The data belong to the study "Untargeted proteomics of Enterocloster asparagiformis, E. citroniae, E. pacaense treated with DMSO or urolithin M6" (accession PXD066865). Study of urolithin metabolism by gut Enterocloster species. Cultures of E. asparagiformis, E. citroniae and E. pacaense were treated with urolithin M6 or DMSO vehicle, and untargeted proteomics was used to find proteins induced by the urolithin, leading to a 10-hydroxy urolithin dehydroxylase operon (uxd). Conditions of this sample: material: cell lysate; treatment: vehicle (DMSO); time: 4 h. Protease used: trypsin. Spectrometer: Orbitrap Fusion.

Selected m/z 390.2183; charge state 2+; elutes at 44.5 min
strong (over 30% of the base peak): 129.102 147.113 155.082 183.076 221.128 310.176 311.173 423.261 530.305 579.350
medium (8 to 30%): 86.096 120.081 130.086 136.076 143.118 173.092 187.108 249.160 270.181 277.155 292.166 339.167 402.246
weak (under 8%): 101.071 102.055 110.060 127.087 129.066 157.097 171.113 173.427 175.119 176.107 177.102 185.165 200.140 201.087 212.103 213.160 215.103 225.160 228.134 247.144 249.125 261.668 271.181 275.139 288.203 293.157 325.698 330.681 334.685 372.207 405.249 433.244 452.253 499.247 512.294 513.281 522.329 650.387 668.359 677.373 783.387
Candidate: EAGVIYK (99%)
Formula: C36H58N8O11
Bonds covered: 6 of 6
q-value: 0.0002
Source protein: Large ribosomal subunit protein uL10 (rplJ, C0DBQ7)
Location: 46-52
Taxon: [Clostridium] asparagiforme
Peak annotations: y2 310.18, y1-H2O 129.10, y3 423.26, y1 147.11, y5 579.35, b2-H2O 183.08, b4-H2O 339.17, y1-NH3 130.09, int IY-CO 249.16, imm(L/I) 86.10, a2 173.09, imm(Y) 136.08, int GVI 270.18, y2-H2O 292.17, int IY 277.16, int GV 157.10, a1 102.06, y4 522.33, y6 650.39, int AG-CO 101.07, b2 201.09, int AGV 228.13, y4^2 261.67, int VI-CO 185.17, b5-H2O 452.25, y3-H2O 405.25, int AG 129.07, y6^2 325.70, int VI 213.16, int GVIY 433.24